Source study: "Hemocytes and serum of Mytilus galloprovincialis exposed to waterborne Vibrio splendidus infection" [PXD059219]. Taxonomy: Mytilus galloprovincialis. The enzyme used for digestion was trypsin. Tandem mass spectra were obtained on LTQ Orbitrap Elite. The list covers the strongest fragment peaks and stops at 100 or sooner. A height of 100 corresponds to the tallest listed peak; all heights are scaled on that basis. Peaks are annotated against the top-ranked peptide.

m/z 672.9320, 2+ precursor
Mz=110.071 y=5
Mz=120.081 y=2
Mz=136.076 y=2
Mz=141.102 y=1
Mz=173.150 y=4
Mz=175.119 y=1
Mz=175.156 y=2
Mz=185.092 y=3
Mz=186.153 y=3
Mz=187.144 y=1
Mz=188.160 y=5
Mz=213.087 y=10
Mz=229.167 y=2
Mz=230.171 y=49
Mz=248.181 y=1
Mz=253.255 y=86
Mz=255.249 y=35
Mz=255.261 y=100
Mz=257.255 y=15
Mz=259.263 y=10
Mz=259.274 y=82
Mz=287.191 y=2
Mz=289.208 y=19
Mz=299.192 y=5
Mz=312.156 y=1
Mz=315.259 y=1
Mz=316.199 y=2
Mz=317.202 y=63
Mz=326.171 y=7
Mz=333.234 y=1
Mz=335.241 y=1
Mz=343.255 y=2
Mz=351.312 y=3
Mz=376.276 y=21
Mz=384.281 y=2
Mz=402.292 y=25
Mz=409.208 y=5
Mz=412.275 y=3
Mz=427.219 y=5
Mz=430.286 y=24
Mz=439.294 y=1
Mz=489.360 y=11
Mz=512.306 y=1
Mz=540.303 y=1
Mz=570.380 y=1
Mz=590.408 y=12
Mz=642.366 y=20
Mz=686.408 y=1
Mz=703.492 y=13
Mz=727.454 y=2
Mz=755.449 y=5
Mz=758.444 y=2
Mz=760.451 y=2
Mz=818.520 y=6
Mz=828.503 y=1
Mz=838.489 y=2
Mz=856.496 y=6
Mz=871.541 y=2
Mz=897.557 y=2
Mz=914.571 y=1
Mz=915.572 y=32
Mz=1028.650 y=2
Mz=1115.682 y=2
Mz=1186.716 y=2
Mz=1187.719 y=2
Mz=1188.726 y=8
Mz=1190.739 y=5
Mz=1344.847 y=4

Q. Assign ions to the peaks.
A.
230.17	tag ion
289.21	a1
317.20	b1
326.17	internal IPD
376.28	y1
402.29	a2
412.28	b2-H2O
427.22	internal PDLT
430.29	b2
489.36	y2
540.30	internal PDLTL
590.41	y3
642.37	b4
703.49	y4
727.45	a5
755.45	b5
818.52	y5
828.50	a6
838.49	b6-H2O
856.50	b6
897.56	y6-H2O
915.57	y6
1028.65	y7
1344.85	precursor

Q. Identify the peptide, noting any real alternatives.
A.
#1 [TMT6plex]-SIPDLTLK[TMT6plex] 99%

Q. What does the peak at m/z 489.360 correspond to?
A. The ion at m/z 489.360 is y2, corresponding to the last 2 residues (LK), charge 1+.

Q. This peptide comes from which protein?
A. WSC domain-containing protein (AM593_09035, A0A3L5TS35), residues 56 to 63; the same sequence is also encoded elsewhere (other genes: 2).